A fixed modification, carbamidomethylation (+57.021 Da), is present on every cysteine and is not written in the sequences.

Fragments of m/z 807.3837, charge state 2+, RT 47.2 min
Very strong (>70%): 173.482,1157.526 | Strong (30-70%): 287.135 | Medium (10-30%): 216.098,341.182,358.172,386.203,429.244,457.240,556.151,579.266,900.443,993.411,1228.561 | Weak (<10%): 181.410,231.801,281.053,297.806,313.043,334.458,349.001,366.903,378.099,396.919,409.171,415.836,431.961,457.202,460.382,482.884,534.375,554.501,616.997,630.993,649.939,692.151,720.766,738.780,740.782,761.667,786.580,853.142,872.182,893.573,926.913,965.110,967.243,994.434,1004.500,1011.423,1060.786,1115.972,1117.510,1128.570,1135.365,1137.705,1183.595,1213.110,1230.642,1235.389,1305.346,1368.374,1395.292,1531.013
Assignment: SGAAVAPCGPGADDQLK, high, 90%
Modifications: only the fixed ones; Elemental formula: C66H108N20O25S; Calculated monoisotopic mass: 1612.7515 Da; Error: +0.8 ppm; Intensity explained: 29%; Backbone bonds with an ion: 5 of 16; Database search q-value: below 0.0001; From protein: Flavodoxin-like domain-containing protein (CHLRE_12g531900v5, A0A2K3D4W9); Residues: 219-235; Stretches of unproven order: S1-A3, P7-C8, G9-K17
Matched peaks: [(900.443, "y9"), (1157.526, "y11"), (579.266, "y11^2"), (1228.561, "y12"), (216.098, "b3"), (287.135, "b4"), (386.203, "b5"), (457.240, "b6"), (429.244, "a6")]

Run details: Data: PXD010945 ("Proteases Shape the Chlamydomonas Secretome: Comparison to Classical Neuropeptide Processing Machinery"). Taxonomy: Chlamydomonas reinhardtii. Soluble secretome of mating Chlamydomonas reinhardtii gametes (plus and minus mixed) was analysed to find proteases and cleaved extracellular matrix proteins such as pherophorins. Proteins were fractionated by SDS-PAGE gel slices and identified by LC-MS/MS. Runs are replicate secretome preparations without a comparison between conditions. Sample details: material: soluble secretome of mating gametes; extract: SDS-PAGE gel slice, tryptic digest. Proteolysis: trypsin. Mass spectrometer Orbitrap Fusion, fragmentation HCD.